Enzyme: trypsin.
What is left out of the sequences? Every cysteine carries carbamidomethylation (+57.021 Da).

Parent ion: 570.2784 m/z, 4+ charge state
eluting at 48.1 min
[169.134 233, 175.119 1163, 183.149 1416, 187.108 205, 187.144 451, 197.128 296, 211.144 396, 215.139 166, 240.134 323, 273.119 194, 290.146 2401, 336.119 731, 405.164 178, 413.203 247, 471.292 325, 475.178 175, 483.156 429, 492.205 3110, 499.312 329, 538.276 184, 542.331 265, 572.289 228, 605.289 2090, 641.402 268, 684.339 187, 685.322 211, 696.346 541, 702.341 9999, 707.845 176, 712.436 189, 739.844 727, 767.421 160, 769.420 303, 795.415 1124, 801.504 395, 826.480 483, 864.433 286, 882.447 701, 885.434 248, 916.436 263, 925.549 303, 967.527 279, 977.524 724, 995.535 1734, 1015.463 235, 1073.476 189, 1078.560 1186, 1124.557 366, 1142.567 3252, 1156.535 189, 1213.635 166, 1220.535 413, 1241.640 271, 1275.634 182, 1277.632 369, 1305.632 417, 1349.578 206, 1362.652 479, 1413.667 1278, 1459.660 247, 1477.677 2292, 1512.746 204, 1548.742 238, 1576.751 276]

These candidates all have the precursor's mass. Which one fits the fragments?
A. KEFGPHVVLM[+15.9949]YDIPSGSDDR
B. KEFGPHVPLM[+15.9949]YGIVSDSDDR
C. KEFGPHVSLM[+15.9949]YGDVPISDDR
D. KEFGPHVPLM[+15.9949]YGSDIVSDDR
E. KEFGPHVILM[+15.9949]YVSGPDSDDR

Choice C, KEFGPHVSLM[+15.9949]YGDVPISDDR. Totals of matched b and y ions: 5 for A, 5 for B, 15 for C, 5 for D and 5 for E.

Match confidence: secure, 99%
Explained peaks: y1 = 175.12; y2 = 290.15; y4 = 492.21; y5 = 605.29; y6 = 702.34; y8 = 916.44; b6 = 696.35; b7 = 795.42; b8 = 882.45; b9 = 995.54; b10 = 1142.57; b11 = 1305.63; b12 = 1362.65; b13 = 1477.68; b14 = 1576.75; y2-NH3 = 273.12; y4-NH3 = 475.18; y6-NH3 = 685.32; b2-H2O = 240.13; b8-H2O = 864.43; b9-H2O = 977.52; b10-H2O = 1124.56; b13-H2O = 1459.66; b14-CH4SO = 1512.75; b16-NH3²⁺ = 885.43; a7 = 767.42; a11 = 1277.63; a14 = 1548.74; int VP-CO = 169.13; int PI-CO = 183.15; int VS = 187.11; int VP = 197.13; int PI = 211.14; int YGD = 336.12; int PISD = 413.20; int M[+15.9949]YGD = 483.16